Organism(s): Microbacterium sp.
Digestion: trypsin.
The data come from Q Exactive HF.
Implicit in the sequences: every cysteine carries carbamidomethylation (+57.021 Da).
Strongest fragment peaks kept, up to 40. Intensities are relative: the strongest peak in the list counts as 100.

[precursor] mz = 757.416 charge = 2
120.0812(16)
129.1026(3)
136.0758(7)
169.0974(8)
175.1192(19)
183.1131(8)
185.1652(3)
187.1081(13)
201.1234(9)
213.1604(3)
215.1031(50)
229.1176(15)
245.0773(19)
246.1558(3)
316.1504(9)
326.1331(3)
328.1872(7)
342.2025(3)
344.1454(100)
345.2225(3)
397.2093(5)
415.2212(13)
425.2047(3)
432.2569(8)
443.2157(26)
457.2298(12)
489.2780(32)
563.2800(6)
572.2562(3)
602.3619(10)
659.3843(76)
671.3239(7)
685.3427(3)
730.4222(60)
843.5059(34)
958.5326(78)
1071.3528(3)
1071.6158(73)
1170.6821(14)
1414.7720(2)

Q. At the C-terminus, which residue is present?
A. R, arginine.

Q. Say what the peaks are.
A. y1 = 175.1192, VI-28 internal = 185.1652, a2 = 187.1081, EV-28 internal = 201.1234, VI internal = 213.1604, b2 = 215.1031, EV internal = 229.1176, DE internal = 245.0773, y2 = 246.1558, a3 = 316.1504, b3-18 = 326.1331, VID internal = 328.1872, EVI internal = 342.2025, b3 = 344.1454, y3 = 345.2225, a4 = 415.2212, b4-18 = 425.2047, y4 = 432.2569, b4 = 443.2157, DEVI internal = 457.2298, y5 = 489.2780, y6 = 602.3619, y7 = 659.3843, b6 = 671.3239, y8 = 730.4222, y9 = 843.5059, y10 = 958.5326, y11 = 1071.6158, y12 = 1170.6821

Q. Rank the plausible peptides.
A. VDEVIDLAGIGSVAR [0.99]

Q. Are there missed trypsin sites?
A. None were missed.

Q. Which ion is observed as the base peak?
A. The identity of the m/z 344.1454 peak is b3: the first 3 residues (VDE), charge 1+.